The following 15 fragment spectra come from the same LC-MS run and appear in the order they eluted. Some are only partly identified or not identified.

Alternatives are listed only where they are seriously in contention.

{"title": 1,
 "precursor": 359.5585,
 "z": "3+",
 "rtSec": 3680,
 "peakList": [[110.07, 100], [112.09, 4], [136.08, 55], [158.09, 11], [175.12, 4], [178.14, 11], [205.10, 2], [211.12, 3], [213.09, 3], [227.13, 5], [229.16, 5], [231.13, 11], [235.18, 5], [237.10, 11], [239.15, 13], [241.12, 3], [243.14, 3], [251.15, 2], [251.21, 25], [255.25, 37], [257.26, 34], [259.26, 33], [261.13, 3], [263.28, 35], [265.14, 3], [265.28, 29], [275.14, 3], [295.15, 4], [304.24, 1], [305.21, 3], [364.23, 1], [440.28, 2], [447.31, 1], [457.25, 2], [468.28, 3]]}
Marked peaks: no ion series assigned
Top hit: none found

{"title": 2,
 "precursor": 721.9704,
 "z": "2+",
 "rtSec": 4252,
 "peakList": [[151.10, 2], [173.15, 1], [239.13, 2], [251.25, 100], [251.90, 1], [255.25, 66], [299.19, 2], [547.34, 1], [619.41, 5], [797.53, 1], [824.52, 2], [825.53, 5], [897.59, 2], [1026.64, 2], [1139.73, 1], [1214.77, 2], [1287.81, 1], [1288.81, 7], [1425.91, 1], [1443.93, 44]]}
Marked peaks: 825.53 y4
Top hit: [TMTpro]-LSLRFAK[TMTpro]
Confidence: tentative

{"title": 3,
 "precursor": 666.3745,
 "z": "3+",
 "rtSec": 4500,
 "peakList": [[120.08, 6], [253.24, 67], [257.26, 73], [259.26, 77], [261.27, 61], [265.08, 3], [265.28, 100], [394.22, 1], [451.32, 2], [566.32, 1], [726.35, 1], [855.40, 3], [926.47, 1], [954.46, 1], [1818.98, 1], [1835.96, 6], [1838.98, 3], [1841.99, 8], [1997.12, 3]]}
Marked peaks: no ion series assigned
Top hit: no peptide assigned

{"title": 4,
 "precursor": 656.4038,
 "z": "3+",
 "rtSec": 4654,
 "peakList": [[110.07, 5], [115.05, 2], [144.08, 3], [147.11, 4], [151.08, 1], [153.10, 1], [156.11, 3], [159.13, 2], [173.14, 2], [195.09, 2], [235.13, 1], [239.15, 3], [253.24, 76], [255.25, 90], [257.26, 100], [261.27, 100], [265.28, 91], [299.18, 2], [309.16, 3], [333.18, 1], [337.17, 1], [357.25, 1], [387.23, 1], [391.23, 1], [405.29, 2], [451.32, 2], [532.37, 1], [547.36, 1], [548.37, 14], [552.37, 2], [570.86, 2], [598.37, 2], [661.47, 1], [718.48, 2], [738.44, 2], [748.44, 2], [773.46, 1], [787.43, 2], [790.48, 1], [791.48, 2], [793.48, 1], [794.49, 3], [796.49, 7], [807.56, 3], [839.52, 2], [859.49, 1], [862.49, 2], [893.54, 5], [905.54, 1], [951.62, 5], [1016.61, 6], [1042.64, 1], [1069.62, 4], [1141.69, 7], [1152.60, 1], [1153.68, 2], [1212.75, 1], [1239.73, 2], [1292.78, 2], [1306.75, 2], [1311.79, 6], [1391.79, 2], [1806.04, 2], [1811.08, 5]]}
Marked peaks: 451.32 y1 +K[TMTpro], 548.37 y2 +P, 661.47 y3 +L, 718.48 y4 +G, 1016.61 y7 +PNS, 951.62 b3 +[TMTpro]-VK[TMTpro]D, 1306.75 b7, 773.46 y9-H2O++
Top hit: [TMTpro]-VK[TMTpro]DPNSGLPK[TMTpro]
Confidence: tentative

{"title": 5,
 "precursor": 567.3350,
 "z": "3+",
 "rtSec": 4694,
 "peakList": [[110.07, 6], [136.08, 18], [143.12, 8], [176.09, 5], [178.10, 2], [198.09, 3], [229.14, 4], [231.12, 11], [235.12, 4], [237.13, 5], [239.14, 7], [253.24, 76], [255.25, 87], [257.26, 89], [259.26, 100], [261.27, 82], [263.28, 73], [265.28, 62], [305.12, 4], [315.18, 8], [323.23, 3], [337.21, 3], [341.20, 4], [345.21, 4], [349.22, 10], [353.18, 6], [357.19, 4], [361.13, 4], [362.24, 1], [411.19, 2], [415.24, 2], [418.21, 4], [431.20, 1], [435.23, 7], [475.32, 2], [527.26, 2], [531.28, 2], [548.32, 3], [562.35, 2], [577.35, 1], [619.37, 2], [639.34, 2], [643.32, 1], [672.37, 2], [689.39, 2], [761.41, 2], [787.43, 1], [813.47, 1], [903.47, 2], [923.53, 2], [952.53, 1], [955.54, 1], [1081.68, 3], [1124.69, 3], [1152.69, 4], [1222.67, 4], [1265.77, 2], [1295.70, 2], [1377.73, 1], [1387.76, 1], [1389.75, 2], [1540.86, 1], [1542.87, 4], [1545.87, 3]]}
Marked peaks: no ion series assigned
Top hit: no reliable match

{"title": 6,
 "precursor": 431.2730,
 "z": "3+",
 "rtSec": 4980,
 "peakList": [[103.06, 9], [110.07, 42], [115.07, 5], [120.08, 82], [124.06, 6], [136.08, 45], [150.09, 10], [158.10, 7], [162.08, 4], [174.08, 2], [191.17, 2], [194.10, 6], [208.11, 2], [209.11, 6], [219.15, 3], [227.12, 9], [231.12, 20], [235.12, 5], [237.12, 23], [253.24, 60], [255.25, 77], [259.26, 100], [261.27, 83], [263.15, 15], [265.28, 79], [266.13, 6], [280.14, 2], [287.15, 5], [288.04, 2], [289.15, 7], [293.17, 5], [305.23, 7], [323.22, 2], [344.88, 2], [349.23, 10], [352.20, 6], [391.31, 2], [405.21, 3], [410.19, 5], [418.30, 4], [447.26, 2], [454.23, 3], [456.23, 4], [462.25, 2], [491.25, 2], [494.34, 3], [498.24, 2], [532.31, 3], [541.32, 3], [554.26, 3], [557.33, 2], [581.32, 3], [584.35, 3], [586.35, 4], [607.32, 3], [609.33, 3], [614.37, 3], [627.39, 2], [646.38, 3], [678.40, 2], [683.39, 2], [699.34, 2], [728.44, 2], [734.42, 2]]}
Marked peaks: no ion series assigned
Top hit: not identified

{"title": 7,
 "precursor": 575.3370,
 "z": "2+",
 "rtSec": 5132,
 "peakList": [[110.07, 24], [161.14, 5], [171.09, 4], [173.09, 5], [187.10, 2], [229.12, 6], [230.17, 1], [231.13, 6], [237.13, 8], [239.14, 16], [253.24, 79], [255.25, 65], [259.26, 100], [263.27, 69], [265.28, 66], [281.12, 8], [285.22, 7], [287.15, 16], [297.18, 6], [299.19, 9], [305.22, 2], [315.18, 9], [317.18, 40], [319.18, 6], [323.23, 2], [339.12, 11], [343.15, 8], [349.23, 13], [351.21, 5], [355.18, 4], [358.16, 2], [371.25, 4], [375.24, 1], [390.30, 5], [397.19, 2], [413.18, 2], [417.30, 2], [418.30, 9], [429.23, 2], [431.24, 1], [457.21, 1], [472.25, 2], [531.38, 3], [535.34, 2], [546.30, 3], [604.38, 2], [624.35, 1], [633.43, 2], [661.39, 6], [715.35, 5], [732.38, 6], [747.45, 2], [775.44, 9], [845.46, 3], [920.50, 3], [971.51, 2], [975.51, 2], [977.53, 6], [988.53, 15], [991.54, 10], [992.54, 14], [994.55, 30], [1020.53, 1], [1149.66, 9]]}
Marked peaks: 375.24 y3 +VTR, 546.30 y5 +GN, 732.38 y6 +W, 418.30 b1 +[TMTpro]-I, 604.38 b2 +W, 661.39 b3 +G, 775.44 b4 +N, 472.25 y4-NH3, 715.35 y6-NH3, 390.30 a1, 747.45 a4, 1149.66 prec
Top hit: [TMTpro]-IWGNVTR
Confidence: speculative

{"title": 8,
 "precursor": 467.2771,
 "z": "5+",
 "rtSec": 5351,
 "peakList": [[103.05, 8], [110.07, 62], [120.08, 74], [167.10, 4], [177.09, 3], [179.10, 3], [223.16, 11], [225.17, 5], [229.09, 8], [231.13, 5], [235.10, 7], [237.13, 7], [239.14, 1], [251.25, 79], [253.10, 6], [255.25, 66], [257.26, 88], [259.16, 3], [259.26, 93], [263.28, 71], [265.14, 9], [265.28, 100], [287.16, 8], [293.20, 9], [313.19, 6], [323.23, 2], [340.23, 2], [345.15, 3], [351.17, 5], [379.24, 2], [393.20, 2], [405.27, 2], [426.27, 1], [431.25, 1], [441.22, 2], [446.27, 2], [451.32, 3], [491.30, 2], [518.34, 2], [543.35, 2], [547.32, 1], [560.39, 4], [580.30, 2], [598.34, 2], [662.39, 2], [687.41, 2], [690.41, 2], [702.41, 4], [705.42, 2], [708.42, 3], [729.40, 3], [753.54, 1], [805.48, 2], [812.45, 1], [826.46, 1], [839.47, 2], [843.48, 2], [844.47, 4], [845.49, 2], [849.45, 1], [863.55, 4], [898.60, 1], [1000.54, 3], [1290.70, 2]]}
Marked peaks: no ion series assigned
Top hit: unknown

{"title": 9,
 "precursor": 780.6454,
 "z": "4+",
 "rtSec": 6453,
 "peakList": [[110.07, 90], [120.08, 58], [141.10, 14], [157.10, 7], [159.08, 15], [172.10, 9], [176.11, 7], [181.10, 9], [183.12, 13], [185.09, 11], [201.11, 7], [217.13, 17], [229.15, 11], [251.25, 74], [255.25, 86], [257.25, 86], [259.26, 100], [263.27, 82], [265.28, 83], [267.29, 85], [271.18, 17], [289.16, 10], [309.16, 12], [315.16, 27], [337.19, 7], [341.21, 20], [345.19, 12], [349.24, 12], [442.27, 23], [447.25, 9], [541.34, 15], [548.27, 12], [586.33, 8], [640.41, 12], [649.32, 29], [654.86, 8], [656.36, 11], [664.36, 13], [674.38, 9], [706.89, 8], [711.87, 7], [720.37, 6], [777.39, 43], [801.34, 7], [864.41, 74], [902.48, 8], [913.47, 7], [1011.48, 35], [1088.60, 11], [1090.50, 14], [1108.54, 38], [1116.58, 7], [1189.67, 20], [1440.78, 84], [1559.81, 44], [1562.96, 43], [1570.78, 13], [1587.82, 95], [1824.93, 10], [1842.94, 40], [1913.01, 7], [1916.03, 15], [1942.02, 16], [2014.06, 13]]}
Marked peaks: no ion series assigned
Top hit: no reliable match
A peptide near this m/z would explain some peaks: [TMTpro]-HVVFTAETHNFPTGVAPFSGATTGTGGR/4 at m/z 780.90, with 541.34 b2, 640.41 b3, 649.32 y7, 720.37 y8, 777.39 y9, 864.41 y10, 1011.48 y11, 1108.54 y12, 1587.82 b11, 1842.94 b14, 1942.02 b15

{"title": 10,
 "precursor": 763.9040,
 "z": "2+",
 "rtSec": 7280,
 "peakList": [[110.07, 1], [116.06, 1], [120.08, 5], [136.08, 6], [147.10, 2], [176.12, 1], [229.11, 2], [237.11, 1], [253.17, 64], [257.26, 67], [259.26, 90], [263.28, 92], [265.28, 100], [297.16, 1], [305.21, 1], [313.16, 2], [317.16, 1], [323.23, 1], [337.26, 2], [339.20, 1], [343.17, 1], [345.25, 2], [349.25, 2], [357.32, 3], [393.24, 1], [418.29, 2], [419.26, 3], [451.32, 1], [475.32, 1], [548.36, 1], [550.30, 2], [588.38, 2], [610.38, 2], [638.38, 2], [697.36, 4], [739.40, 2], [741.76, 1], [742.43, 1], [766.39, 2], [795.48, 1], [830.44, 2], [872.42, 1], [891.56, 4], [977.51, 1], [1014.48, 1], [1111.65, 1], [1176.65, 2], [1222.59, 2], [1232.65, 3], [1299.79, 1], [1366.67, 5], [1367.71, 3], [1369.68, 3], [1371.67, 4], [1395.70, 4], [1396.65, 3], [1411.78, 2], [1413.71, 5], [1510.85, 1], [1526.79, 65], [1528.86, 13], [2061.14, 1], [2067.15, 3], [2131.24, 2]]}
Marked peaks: no ion series assigned
Top hit: no confident match

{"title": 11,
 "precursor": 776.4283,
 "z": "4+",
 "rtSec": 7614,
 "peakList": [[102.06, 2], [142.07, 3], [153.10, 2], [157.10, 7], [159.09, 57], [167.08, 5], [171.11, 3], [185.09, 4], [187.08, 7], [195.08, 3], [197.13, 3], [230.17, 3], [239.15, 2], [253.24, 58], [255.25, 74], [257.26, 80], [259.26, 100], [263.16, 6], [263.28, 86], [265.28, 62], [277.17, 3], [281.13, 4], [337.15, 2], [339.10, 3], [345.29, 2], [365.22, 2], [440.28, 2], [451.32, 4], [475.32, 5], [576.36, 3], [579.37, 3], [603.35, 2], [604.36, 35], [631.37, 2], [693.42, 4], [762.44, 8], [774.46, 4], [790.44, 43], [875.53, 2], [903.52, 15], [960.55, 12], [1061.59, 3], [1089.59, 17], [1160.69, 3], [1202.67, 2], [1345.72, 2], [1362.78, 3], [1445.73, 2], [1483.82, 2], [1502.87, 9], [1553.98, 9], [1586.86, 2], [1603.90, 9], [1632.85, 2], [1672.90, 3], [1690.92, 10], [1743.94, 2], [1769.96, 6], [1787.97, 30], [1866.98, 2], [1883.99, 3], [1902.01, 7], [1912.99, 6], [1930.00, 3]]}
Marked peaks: 451.32 y1 +K[TMTpro], 475.32 b2 +[TMTpro]-GL, 604.36 b3 +E, 790.44 b4 +W, 903.52 b5 +I, 960.55 b6 +G, 1089.59 b7 +E, 1202.67 b8 +I, 576.36 a3, 762.44 a4, 875.53 a5, 1061.59 a7, 102.06 immonium E, 159.09 immonium W
Top hit: [TMTpro]-GLEWIGEINPDSSTINYTPFLK[TMTpro]
Confidence: good

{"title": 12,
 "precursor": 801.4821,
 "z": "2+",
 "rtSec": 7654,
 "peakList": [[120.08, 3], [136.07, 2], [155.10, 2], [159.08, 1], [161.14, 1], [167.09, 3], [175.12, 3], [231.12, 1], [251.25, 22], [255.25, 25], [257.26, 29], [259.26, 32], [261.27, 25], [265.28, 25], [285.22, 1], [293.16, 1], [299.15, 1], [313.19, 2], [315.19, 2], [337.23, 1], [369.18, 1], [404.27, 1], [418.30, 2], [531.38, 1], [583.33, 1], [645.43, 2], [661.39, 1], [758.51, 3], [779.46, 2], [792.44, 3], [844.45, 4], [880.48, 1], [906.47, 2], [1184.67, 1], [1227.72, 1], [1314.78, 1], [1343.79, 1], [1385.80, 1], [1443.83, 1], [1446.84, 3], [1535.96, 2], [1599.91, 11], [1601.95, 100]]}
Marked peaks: 175.12 y1 +R, 844.45 y8, 1184.67 y11 +LNL, 418.30 b1 +[TMTpro]-I, 531.38 b2 +L, 645.43 b3 +N, 758.51 b4 +L
Top hit: [TMTpro]-ILNLPSTLSPSR
Confidence: fair

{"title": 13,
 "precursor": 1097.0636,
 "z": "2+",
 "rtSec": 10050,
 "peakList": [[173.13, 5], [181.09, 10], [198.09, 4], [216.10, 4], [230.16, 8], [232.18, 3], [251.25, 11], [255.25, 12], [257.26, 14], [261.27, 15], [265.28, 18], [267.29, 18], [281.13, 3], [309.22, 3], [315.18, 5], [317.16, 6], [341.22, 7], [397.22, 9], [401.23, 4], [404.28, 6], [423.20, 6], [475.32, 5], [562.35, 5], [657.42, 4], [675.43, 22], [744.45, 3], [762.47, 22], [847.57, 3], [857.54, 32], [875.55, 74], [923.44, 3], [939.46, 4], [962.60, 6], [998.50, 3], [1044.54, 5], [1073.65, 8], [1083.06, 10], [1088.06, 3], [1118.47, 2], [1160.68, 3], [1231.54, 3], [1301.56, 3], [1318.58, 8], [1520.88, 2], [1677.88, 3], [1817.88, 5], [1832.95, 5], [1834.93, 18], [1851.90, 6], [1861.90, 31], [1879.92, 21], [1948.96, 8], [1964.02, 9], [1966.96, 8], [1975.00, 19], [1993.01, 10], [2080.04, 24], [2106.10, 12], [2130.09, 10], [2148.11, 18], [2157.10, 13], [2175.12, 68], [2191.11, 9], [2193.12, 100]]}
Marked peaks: no ion series assigned
Top hit: no reliable match

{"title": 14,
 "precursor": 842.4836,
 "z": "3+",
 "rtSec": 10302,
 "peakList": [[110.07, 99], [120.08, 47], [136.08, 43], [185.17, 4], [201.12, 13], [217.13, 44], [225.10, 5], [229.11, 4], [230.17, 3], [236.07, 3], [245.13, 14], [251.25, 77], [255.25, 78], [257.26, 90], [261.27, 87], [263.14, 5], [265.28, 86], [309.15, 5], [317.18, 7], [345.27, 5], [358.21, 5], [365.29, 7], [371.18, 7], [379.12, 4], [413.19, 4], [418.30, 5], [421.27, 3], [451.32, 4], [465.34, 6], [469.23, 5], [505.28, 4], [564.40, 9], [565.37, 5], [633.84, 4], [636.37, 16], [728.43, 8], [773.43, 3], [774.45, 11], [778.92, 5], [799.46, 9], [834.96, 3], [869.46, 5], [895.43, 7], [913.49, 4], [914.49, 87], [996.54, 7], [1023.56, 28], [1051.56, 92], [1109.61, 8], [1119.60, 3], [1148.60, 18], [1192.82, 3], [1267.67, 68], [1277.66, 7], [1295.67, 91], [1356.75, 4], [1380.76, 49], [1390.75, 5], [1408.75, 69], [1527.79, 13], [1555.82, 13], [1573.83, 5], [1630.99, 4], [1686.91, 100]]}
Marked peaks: no ion series assigned
Top hit: no confident match

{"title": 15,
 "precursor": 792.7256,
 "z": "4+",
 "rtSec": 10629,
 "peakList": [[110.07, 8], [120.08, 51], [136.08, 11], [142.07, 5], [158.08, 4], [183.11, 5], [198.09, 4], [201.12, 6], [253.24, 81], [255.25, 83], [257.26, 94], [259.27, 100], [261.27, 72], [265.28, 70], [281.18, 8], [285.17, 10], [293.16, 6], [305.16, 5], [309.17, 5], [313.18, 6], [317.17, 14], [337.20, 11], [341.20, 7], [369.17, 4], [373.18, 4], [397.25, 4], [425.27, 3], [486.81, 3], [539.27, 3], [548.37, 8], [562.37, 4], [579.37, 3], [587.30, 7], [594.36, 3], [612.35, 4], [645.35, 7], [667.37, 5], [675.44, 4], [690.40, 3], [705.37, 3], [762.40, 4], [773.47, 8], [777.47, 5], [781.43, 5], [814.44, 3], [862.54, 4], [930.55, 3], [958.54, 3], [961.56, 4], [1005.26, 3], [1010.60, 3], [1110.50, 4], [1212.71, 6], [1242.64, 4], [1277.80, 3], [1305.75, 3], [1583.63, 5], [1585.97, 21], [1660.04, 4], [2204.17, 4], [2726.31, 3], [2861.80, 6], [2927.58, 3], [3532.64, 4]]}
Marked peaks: no ion series assigned
Top hit: not identified

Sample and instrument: Sample source (organism): Cricetulus griseus. The sample: run type: fraction series; strain: CHO-K1 GS; material: cells; extract: tryptic peptides, high pH reversed-phase fraction; fraction: fraction 4. Digestion: trypsin. Mass spectrometer used: timsTOF Pro.